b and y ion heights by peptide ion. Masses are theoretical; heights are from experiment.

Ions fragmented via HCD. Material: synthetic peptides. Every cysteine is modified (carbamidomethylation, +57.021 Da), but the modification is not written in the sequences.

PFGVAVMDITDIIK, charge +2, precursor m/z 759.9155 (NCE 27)
147.113 20 y1
245.128 38 b2
260.197 25 y2
302.150 39 b3
373.281 13 y3
401.218 63 b4
472.255 43 b5
488.308 5 y4
571.324 44 b6
589.356 15 y5
702.440 11 y6
711.389 4 y13++
817.467 26 y7
930.475 10 b9
948.507 78 y8
1047.575 49 y9
1118.613 100 y10
1146.550 21 b11
1217.681 13 y11
1259.634 11 b12
1274.702 58 y12
1421.771 9 y13

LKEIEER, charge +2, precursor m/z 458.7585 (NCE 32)
175.119 17 y1
242.186 10 b2
304.162 10 y2
371.229 7 b3
402.217 27 y6++
433.204 9 y3
546.288 34 y4
675.331 100 y5
803.426 14 y6

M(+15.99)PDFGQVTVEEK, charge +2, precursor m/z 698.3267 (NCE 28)
147.113 30 y1
245.095 51 b2
276.155 51 y2
360.122 25 b3
405.198 50 y3
504.266 33 y4
507.191 35 b4
564.212 7 b5
605.314 76 y5
624.809 54 y11++
692.271 13 b6
704.383 54 y6
791.339 15 b7
832.441 21 y7
889.463 100 y8
892.387 8 b8
991.455 8 b9
1036.531 64 y9
1120.498 8 b10
1151.558 47 y10
1248.611 23 y11

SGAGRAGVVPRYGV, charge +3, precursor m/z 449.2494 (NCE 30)
118.086 1 y1
145.061 16 b2
216.098 2 b3
279.143 1 b7++
296.166 12 y5++
328.677 3 b8++
345.700 1 y6++
429.220 2 b5
494.272 2 y4
557.279 11 b7
565.825 28 y11++
591.325 100 y5
601.344 70 y12++
614.831 2 b13++
629.854 74 y13++
656.347 54 b8
690.393 11 y6
755.416 4 b9
846.483 1 y8
917.520 2 y9

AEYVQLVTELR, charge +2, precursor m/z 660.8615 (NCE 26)
175.119 10 y1
201.087 46 b2
288.203 17 y2
364.150 95 b3
417.246 14 y3
429.756 11 y7++
463.219 26 b4
479.290 5 y8++
518.293 57 y4
560.822 16 y9++
591.277 10 b5
617.362 68 y5
704.361 13 b6
730.446 63 y6
803.430 5 b7
858.504 100 y7
904.477 1 b8
957.573 34 y8
1120.636 21 y9

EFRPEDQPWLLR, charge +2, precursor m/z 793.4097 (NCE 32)
175.119 50 y1
277.118 11 b2
288.203 6 y2
433.219 39 b3
500.230 6 b8++
577.304 11 y9++
659.315 11 b5
684.419 22 y5
728.888 100 y11++
774.342 94 b6
812.478 94 y6
902.400 28 b7
927.505 17 y7
1153.600 61 y9
1185.532 11 b9
1298.616 11 b10
1411.700 6 b11

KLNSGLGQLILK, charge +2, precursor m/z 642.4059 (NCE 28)
147.113 43 y1
242.186 29 b2
260.197 71 y2
373.281 14 y3
456.269 29 b9++
613.367 14 b6
671.445 29 y6
798.447 29 b8
841.551 29 y8
911.531 57 b9
928.583 29 y9
1024.615 57 b10
1042.625 100 y10
1137.699 29 b11
1155.710 57 y11

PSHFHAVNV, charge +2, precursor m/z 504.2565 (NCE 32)
118.086 10 y1
185.092 10 b2
232.129 48 y2
303.643 49 b5++
322.151 14 b3
331.198 3 y3
339.161 100 b6++
388.696 30 b7++
412.214 2 y7++
445.717 37 b8++
469.219 17 b4
539.294 9 y5
606.278 32 b5
677.315 66 b6
686.362 5 y6
776.384 29 b7
823.421 8 y7
890.427 9 b8
910.453 9 y8

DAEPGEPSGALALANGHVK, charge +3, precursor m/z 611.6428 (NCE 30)
147.113 5 y1
187.071 81 b2
246.181 5 y2
316.114 24 b3
369.716 6 y7++
383.240 2 y3
405.235 2 y8++
440.262 6 y4
461.777 1 y9++
554.305 19 y5
599.231 2 b6
617.849 56 y13++
625.342 34 y6
682.370 2 y14++
710.881 2 y15++
738.426 29 y7
759.407 100 y16++
809.463 27 y8
911.374 2 b10
922.547 12 y9
993.584 3 y10
1050.605 6 y11
1137.637 6 y12
1234.690 22 y13

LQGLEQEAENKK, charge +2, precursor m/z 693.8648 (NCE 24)
147.113 10 y1
242.150 60 b2
275.208 4 y2
299.171 21 b3
389.251 14 y3
412.255 11 b4
518.293 8 y4
541.298 8 b5
544.783 1 y9++
573.293 57 y10++
589.330 16 y5
637.323 39 y11++
669.357 5 b6
718.373 13 y6
798.399 8 b7
846.432 25 y7
869.436 4 b8
975.474 40 y8
998.479 6 b9
1088.558 8 y9
1112.522 2 b10
1145.580 100 y10
1240.617 6 b11

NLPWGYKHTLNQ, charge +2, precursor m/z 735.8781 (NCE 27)
147.076 4 y1
228.134 9 b2
261.119 9 y2
325.187 4 b3
374.203 2 y3
549.280 8 b9++
573.788 4 y9++
605.822 1 b10++
612.310 4 y5
622.315 100 y10++
662.844 4 b11++
678.857 5 y11++
740.405 3 y6
903.468 2 y7
960.490 11 y8
1097.553 4 b9
1146.569 5 y9
1210.637 3 b10
1243.622 22 y10